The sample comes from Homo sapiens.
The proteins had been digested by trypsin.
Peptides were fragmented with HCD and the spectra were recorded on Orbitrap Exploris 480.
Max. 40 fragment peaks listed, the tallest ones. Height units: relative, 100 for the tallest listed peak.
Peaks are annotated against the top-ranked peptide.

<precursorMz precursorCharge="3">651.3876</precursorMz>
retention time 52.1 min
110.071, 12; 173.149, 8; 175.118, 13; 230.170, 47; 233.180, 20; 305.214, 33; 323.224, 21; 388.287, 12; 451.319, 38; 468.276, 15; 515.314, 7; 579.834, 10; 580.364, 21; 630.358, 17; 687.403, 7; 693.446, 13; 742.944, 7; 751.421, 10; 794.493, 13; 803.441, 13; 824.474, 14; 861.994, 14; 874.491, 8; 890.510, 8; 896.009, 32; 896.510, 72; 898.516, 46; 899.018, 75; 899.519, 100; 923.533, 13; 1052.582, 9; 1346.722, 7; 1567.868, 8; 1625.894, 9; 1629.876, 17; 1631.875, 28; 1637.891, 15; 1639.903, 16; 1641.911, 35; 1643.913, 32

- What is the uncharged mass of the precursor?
  Neutral mass: 1951.141 Da; formula: (m/z − 1.00728) × 3.

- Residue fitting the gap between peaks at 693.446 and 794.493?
  Peak-to-peak difference 101.047; matches threonine (T), residue mass 101.048.

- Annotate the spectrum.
  305.214 cleaved tag; 451.319 y1+; 468.276 b1+; 515.314 b3++; 579.834 b4++; 580.364 y2+; 630.358 b5++; 693.446 y3+; 742.944 y7++; 751.421 b7++; 794.493 y4+; 923.533 y5+; 1052.582 y6+

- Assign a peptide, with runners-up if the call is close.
  [TMTpro]-YK[TMTpro]EETIEK[TMTpro] (confident)

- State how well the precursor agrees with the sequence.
  -1.9 ppm, based on a calculated m/z of 651.3889.

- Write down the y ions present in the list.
  y1, y2, y3, y4, y5, y6 and y7.

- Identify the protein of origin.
  Large ribosomal subunit protein uL24 (RPL26, P61254), residues 135 to 142.